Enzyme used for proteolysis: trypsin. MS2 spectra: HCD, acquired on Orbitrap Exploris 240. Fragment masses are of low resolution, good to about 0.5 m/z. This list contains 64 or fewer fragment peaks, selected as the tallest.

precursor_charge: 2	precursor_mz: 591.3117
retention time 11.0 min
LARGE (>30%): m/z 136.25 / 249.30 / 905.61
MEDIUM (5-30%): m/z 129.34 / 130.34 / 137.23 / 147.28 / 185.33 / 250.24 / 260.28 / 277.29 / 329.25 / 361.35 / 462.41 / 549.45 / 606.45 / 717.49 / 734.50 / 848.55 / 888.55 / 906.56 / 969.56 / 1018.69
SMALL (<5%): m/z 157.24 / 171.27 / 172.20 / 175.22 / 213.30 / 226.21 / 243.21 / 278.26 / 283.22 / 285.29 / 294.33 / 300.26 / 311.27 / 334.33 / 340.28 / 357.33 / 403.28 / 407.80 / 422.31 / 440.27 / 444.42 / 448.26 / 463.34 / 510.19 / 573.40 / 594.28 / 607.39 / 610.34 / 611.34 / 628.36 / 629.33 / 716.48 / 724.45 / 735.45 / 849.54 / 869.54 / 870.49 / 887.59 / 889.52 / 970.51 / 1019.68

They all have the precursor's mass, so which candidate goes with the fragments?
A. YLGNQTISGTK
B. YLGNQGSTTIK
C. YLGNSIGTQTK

Pick B, YLGNQGSTTIK. Matching the b and y ions to the spectrum gives 10 for A, 14 for B and 9 for C.

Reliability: firm
Peak labels:
- a2, 249.30
- y9, 905.61
- y6, 606.45
- y9+i, 906.56
- b2, 277.29
- y1, 147.28
- y4, 462.41
- y3, 361.35
- y9-NH3, 888.55
- y7, 734.50
- y2, 260.28
- y7-NH3, 717.49
- y5, 549.45
- y8, 848.55
- y6+i, 607.39
- b3, 334.33
- y9-H2O, 887.59
- y9-NH3+i, 889.52
- y8+i, 849.54
- y4+i, 463.34
- y7+i, 735.45
- y7-H2O, 716.48
- b4, 448.26